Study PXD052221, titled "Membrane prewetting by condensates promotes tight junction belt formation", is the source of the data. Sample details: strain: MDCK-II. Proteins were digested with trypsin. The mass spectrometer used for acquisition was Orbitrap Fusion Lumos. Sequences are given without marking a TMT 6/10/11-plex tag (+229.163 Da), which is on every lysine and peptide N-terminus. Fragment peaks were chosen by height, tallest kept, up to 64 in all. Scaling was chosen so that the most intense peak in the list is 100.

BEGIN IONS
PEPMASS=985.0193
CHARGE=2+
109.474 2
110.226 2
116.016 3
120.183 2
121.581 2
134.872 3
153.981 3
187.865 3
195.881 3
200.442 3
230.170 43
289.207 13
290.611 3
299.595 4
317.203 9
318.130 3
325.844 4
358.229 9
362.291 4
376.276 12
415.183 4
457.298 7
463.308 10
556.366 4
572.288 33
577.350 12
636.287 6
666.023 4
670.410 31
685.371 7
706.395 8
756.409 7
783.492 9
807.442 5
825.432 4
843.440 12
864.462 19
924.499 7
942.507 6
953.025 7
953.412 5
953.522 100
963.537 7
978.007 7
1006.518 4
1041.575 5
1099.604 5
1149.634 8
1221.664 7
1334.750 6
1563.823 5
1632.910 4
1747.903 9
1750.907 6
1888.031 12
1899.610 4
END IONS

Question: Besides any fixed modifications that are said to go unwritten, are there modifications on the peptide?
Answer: Affirmative: oxidation on M2.

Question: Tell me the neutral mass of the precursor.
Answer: 1968.024 Da, from (m/z − 1.00728) × 2.

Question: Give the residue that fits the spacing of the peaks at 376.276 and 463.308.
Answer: Spacing 87.032 -> serine (S), residue mass 87.032.

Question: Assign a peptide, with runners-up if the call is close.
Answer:
1) SM(ox)GDIASVVGTENSK [99%]

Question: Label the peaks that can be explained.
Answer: [(230.170, "cleaved tag"), (289.207, "a1"), (317.203, "b1"), (376.276, "y1"), (463.308, "y2"), (572.288, "b4-CH4SO"), (577.350, "y3"), (636.287, "b4"), (685.371, "b5-CH4SO"), (706.395, "y4"), (756.409, "b6-CH4SO"), (807.442, "y5"), (843.440, "b7-CH4SO"), (864.462, "y6"), (942.507, "b8-CH4SO"), (953.025, "parent-CH4SO 2+"), (963.537, "y7"), (1006.518, "b8"), (1041.575, "b9-CH4SO"), (1149.634, "y9")]